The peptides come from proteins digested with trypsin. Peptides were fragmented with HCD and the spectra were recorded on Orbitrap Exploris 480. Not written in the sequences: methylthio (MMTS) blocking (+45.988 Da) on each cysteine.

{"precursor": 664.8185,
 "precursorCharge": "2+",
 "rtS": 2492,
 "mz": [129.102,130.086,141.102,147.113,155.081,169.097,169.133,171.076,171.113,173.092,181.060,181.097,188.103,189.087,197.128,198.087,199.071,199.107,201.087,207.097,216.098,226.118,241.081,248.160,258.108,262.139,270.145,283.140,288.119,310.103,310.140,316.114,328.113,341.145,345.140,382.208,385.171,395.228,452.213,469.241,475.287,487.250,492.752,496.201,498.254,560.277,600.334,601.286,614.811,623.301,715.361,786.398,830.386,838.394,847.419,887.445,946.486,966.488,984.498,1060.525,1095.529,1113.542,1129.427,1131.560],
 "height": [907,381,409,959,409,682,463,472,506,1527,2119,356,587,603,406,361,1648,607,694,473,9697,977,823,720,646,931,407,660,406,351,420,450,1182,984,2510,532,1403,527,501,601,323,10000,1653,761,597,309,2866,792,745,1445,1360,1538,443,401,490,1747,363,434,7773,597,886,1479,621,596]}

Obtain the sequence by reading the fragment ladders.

Precursor m/z = 664.8185, charge = 2+, neutral mass = 1327.622 Da.

The y ladder begins at 19.018 (water plus a proton) and is read from the C-terminus:
y1 147.113: +128.095 = K
y2 262.139: +115.026 = D
y4 487.250: +225.111 = a gap that could be P + Q
y5 600.334: +113.084 = L/I
y6 715.361: +115.027 = D
y7 786.398: +71.037 = A
y8 887.445: +101.047 = T
y9 984.498: +97.053 = P
y10 1113.542: +129.044 = E
How far from the last y ion to MH+? 215.09 = a gap that could be N + T, or Q + S

b ions read from the N-terminal end; the starting point is a proton (1.007):
b2 216.098: +215.091 = a gap that could be N + T, or Q + S
b3 345.140: +129.042 = E

Sequence with mass gaps: [gap 215.091]EPTADL[gap 225.111]DK. Any L could be I.

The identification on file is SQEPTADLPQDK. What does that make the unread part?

215.091 Da is SQ, whose residues add up to 215.091.
225.111 Da is PQ, whose residues add up to 225.111.
Peptide mass: 1327.626 Da (calculated).

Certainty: high, 99%
Explained peaks: y1 147.113; y2 262.139; y4 487.250; y5 600.334; y6 715.361; y7 786.398; y8 887.445; y9 984.498; y9 2+ 492.752; y10 1113.542; b2 216.098; b3 345.140; y1-H2O 129.102; y1-NH3 130.086; y4-H2O 469.241; y9-H2O 966.488; y10-H2O 1095.529; b2-H2O 198.087; b2-NH3 199.071; b3-NH3 328.113; a2 188.103; internal TA-H2O 155.081; internal PT-CO 171.113; internal TA 173.092; internal PT-H2O 181.097; internal PT 199.107; internal PQ 226.118; internal QE 258.108; internal PTA 270.145; internal TAD 288.119; internal PQD 341.145; internal PTAD 385.171; internal PTADL 498.254